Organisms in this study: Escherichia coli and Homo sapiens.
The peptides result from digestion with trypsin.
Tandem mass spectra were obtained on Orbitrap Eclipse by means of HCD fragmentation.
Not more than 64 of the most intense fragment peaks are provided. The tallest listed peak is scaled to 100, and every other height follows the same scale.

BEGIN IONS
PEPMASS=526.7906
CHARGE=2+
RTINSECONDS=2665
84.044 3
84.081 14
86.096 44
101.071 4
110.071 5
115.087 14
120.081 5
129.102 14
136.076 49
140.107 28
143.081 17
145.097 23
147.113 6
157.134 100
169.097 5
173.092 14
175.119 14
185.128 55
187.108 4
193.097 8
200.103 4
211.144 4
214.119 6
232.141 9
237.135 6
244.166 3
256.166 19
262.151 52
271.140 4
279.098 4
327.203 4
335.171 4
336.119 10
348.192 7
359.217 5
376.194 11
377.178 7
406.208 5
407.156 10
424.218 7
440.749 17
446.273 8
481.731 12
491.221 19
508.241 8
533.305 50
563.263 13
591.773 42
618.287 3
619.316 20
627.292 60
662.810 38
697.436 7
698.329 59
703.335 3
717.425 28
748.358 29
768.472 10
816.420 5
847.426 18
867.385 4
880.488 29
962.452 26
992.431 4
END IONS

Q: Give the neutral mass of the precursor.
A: From (m/z − 1.00728) × 2 we get 1051.567 Da.

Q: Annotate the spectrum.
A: y(1) +R 175.119 | y(2) +G 232.141 | y(4) +TI 446.273 | y(5) +S 533.305 | y(6) +K(+56.03) 717.425 | y(6)++ 359.217 | y(7) +Y 880.488 | y(7)++ 440.749 | b(2) +TA 173.092 | a(2) 145.097 | imm L/I 86.096 | imm Y 136.076

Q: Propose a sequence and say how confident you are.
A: TAYK(+56.03)STIGR 90%